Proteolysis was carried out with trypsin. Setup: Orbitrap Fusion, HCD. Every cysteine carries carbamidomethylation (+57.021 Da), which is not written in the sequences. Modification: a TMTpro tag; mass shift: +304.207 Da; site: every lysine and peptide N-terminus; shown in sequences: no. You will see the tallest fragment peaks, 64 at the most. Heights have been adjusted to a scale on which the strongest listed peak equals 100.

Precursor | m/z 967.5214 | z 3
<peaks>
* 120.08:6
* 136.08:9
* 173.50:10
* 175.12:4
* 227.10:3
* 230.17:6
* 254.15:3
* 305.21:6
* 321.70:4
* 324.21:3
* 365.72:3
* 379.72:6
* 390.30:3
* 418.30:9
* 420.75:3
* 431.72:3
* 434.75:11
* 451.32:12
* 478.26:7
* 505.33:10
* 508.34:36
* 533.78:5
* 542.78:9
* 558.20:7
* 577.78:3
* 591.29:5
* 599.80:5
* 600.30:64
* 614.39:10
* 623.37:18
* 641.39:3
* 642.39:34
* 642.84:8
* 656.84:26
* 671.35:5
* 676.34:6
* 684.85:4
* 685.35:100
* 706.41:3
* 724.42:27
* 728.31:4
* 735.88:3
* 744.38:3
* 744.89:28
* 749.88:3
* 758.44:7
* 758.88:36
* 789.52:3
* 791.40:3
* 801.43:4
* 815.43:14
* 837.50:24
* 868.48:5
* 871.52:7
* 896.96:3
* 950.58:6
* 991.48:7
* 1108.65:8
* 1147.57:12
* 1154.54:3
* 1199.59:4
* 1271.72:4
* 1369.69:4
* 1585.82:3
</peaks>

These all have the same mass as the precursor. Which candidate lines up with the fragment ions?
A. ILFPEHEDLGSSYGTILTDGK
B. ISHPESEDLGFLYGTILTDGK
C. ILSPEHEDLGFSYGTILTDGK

Option B, ISHPESEDLGFLYGTILTDGK.

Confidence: firm, 99%
Assignments: 120.08 imm. F; 136.08 imm. Y; 227.10 int. PE; 305.21 whole tag; 321.70 b3²⁺; 390.30 a1; 418.30 b1; 434.75 b5²⁺; 451.32 y1; 478.26 b6²⁺; 505.33 b2; 508.34 y2; 533.78 b7-H2O²⁺; 542.78 b7²⁺; 558.20 int. PESED; 591.29 b8-H2O²⁺; 600.30 b8²⁺; 614.39 a3; 623.37 y3; 642.39 b3; 656.84 b9²⁺; 676.34 b10-H2O²⁺; 685.35 b10²⁺; 706.41 y4-H2O; 724.42 y4; 749.88 b11-H2O²⁺; 758.88 b11²⁺; 815.43 b12²⁺; 837.50 y5; 868.48 b5; 896.96 b13²⁺; 950.58 y6; 1108.65 y8; 1199.59 b8; 1271.72 y9; 1369.69 b10